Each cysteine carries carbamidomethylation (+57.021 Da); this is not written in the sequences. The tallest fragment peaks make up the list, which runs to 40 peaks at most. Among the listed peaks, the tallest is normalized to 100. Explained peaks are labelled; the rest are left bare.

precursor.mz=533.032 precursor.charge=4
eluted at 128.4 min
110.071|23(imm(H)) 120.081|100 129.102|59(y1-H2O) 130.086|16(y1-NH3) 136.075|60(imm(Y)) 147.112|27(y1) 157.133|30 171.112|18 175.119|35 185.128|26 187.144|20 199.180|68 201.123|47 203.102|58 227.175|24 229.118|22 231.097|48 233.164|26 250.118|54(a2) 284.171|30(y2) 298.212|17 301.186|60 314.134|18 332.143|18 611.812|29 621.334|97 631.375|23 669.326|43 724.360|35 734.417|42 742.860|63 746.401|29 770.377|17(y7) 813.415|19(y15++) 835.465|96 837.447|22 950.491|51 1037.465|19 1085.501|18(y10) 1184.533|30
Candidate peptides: {"NYLIALLKDPAM[Oxidation]ASNVDHK": "low, 50%", "NYLIALIKDPAM[Oxidation]ASNVDHK": "low, 40%"}
Leucine and isoleucine cannot be told apart here.

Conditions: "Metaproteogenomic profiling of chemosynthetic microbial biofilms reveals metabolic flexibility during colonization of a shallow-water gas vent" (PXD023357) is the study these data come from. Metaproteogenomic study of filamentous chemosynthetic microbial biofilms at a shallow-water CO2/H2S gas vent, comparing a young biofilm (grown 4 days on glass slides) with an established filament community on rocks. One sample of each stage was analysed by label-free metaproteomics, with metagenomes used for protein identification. Sample details: organism: microbial mat metagenome (Epsilon- and Gammaproteobacteria); material: filamentous microbial biofilm; setting: shallow-water marine gas vent, about 3 m depth; extract: total protein, Laemmli buffer and urea, in-gel trypsin digest; method: label-free nanoLC-MS/MS, C18, Q Exactive HF, data-dependent acquisition. Proteins were cut into peptides with trypsin.